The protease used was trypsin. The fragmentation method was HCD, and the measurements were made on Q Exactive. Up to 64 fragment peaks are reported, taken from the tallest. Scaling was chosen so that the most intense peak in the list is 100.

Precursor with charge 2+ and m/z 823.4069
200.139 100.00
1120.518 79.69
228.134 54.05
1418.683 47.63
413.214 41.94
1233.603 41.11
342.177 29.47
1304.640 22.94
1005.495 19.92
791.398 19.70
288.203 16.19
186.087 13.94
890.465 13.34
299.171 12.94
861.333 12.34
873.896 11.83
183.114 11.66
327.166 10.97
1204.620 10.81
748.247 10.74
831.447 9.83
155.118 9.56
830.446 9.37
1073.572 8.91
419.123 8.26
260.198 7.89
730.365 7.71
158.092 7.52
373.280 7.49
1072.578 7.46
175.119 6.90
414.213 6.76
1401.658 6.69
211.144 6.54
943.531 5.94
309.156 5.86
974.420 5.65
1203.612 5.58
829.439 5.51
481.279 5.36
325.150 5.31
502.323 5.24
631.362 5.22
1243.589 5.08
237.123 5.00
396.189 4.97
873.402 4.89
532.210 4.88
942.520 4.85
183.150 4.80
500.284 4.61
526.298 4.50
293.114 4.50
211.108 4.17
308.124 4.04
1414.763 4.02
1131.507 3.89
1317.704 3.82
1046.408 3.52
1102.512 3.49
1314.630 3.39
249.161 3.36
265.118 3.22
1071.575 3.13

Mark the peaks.
y2 = 260.198; y3 = 373.280; y4 = 502.323; y5 = 631.362; y6 = 791.398; y7 = 890.465; y8 = 1005.495; y9 = 1120.518; y10 = 1233.603; y11 = 1304.640; y12 = 1418.683; b2 = 228.134; b3 = 342.177; b4 = 413.214; b5 = 526.298; y9-18 = 1102.512; y12-17 = 1401.658; b2-17 = 211.108; b3-17 = 325.150; b4-17 = 396.189; a2 = 200.139; NA-28 internal = 158.092; NA internal = 186.087; INA internal = 299.171; C[Carbamidomethyl]EE internal = 419.123; C[Carbamidomethyl]EEI internal = 532.210

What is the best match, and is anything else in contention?
NINAIDDVC[Carbamidomethyl]EEILK
Confidence: 0.99